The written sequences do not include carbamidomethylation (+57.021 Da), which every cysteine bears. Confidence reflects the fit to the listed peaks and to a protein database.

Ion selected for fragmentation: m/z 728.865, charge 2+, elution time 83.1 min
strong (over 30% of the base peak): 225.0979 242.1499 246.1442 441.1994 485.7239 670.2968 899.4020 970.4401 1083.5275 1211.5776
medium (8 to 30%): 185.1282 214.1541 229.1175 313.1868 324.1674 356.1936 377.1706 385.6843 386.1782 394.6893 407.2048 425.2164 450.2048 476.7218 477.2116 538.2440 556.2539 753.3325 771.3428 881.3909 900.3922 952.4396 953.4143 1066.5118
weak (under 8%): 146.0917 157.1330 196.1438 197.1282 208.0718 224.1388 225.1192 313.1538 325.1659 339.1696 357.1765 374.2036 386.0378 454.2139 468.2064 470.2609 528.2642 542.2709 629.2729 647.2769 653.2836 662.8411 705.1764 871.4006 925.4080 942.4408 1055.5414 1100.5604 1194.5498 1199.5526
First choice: SHVTMNTQALQLN
Match confidence: high, 99%
Modifications: none; Calculated mass: 1455.7140 Da; Share of listed intensity explained: 83%; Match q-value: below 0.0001; Precursor neutral mass: 1455.715 Da; Residues whose order the peaks leave open: S1-H2
Annotation: b9 at 970.4401; y2 at 246.1442; b2 at 225.0979; b8-H2O++ at 441.1994; b9++ at 485.7239; b10 at 1083.5275; internal LQ at 242.1499; b8 at 899.4020; b11 at 1211.5776; b6 at 670.2968; b3 at 324.1674; b8++ at 450.2048; b9-NH3 at 953.4143; b7 at 771.3428; y3-H2O at 356.1936; b7-H2O at 753.3325; b9-NH3++ at 477.2116; b5 at 556.2539; b4 at 425.2164; y2-NH3 at 229.1175; b7++ at 386.1782; internal QAL at 313.1868; internal LQ-CO at 214.1541; b9-H2O++ at 476.7218; b4-H2O at 407.2048; b8-H2O at 881.3909; b7-H2O++ at 377.1706; internal AL at 185.1282; b5-H2O at 538.2440; y3-NH3 at 357.1765; internal AL-CO at 157.1330; b11-NH3 at 1194.5498; a9 at 942.4408; b10++ at 542.2709; y3 at 374.2036; y4-NH3 at 470.2609; b12++ at 662.8411

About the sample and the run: The sample: organism: Bdellovibrio bacteriovorus; material: cells; extract: whole cell extract; method: Q Exactive, HCD, 120 min gradient. enzyme=trypsin. Fragmentation: HCD.